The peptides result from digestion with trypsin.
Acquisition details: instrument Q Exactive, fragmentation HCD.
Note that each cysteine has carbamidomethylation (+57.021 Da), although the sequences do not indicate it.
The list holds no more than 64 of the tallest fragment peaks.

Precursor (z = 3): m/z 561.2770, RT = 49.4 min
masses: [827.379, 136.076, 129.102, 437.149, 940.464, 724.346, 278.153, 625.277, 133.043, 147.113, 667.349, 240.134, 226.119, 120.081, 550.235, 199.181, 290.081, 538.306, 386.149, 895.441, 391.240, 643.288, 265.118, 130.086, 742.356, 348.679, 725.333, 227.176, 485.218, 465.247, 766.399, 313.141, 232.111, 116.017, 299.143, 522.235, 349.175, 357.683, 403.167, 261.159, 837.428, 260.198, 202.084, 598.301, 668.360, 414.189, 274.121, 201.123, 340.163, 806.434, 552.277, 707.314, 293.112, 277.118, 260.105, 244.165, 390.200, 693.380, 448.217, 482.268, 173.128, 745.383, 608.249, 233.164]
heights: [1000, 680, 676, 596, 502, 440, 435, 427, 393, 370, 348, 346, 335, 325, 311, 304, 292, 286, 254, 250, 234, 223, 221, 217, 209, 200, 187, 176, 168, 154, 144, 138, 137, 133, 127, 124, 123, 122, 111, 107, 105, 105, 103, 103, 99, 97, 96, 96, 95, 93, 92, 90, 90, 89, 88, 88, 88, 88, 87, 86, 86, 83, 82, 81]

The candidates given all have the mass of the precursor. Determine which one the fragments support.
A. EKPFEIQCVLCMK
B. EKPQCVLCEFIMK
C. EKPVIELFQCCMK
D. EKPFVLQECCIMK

(B)
A count of matched b and y ions gives 2 for A, 10 for B, 2 for C and 3 for D.

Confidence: 99%
Peaks accounted for: {"120.081": "F immonium", "129.102": "y1-H2O", "130.086": "y1-NH3", "133.043": "C(cam) immonium", "147.113": "y1", "226.119": "internal PQ", "232.111": "internal CV-CO", "233.164": "internal FI-CO", "240.134": "b2-H2O", "260.105": "internal CV", "261.159": "internal FI", "274.121": "internal LC", "277.118": "internal EF", "278.153": "y2", "290.081": "internal CE", "313.141": "b5-H2O^2", "386.149": "internal PQC", "390.200": "internal EFI", "391.240": "y3", "403.167": "internal LCE", "414.189": "y6^2", "437.149": "internal CEF", "465.247": "b4-H2O", "485.218": "internal PQCV", "538.306": "y4", "550.235": "internal LCEF", "598.301": "internal PQCVL", "625.277": "b5-H2O", "643.288": "b5", "667.349": "y5", "724.346": "b6-H2O", "725.333": "b6-NH3", "742.356": "b6", "827.379": "y6", "837.428": "b7-H2O", "940.464": "y7"}